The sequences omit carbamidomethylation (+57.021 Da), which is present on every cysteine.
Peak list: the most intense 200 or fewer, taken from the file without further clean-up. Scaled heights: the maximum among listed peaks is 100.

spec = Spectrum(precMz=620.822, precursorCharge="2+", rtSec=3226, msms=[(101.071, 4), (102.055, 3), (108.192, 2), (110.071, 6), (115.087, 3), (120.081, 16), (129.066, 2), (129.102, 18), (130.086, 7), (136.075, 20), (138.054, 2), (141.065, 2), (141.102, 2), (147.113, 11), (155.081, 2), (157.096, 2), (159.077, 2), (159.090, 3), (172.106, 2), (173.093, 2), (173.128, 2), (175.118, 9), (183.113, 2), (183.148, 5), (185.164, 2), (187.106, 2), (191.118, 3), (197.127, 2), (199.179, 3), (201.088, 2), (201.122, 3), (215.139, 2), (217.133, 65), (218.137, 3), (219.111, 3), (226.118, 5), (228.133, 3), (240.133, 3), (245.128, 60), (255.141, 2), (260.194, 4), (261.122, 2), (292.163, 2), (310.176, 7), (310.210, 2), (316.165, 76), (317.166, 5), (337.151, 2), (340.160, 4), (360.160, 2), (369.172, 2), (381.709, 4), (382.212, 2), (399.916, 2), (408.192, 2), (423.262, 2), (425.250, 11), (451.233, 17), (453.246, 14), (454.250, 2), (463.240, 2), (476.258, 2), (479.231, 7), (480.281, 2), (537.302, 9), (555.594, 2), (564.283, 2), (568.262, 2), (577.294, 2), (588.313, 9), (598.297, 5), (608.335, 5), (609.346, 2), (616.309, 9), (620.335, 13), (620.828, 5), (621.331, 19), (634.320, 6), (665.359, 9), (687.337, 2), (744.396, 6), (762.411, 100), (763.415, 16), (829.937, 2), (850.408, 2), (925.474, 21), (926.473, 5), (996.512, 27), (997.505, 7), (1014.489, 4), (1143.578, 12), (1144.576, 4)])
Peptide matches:
1. PFAYPGAGGLYK, 99%
Molecular formula: C61H85N13O15; Calculated mass: 1239.6288 Da
Fragment matches: 147.113 y1, 310.176 y2, 423.262 y3, 480.281 y4, 537.302 y5, 608.335 y6, 665.359 y7, 762.411 y8, 381.709 y8 2+, 925.474 y9, 463.240 y9 2+, 996.512 y10, 1143.578 y11, 245.128 b2, 316.165 b3, 479.231 b4, 129.102 y1-H2O, 130.086 y1-NH3, 292.163 y2-H2O, 217.133 a2, 451.233 a4, 620.828 precursor 2+, 101.071 int(GA-CO), 129.066 int(GA), 155.081 int(PG), 191.118 int(FA-CO), 219.111 int(FA), 226.118 int(PGA), 228.133 int(GGL), 261.122 int(YP), 340.160 int(PGAGG), 453.246 int(PGAGGL), 120.081 imm. F, 136.075 imm. Y, 218.137 a2 isotope, 317.166 b3 isotope, 382.212 y8 2+ isotope, 454.250 int(PGAGGL) isotope, 609.346 y6 isotope, 763.415 y8 isotope, 926.473 y9 isotope, 997.505 y10 isotope, 1144.576 y11 isotope

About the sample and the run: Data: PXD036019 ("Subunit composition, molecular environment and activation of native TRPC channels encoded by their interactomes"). The study covers Mus musculus and Rattus norvegicus. Sample conditions: material: brain plasma membrane-enriched fraction; genotype: TRPC1 knockout; treatment: affinity purification with anti-TRPC1 antibodies (1A+1B); extract: solubilised in ComplexioLyte CL-91. Peptides were generated by digestion with trypsin.